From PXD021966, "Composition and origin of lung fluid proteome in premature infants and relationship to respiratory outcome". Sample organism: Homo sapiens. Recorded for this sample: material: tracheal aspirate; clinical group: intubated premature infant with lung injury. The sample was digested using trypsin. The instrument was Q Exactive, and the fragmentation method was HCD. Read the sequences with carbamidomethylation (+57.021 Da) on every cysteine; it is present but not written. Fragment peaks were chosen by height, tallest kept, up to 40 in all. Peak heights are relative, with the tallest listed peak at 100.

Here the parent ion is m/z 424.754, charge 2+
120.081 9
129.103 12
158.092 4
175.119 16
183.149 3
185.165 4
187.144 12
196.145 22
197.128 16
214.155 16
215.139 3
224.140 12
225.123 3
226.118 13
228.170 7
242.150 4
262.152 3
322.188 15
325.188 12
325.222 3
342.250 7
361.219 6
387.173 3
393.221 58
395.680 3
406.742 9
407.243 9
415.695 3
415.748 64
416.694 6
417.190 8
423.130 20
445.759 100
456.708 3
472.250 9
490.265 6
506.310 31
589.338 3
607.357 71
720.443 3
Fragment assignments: 175.119 -> y1 +R, 322.188 -> y2 +F, 393.221 -> y3 +A, 506.310 -> y4 +L, 607.357 -> y5 +T, 720.443 -> y6 +L, 242.150 -> b2 +QL, 158.092 -> y1-NH3, 224.140 -> b2-H2O, 225.123 -> b2-NH3, 325.188 -> b3-H2O, 214.155 -> a2, 415.748 -> parent-H2O++, 187.144 -> internal LT-CO, 197.128 -> internal LT-H2O, 215.139 -> internal LT, 120.081 -> imm F
Ranked matches: {"QLTLAFR": "firm"}
Modified residues: none; Monoisotopic mass: 847.4916 Da; Bonds covered: 6 of 6; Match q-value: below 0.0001; Residues whose order the peaks leave open: none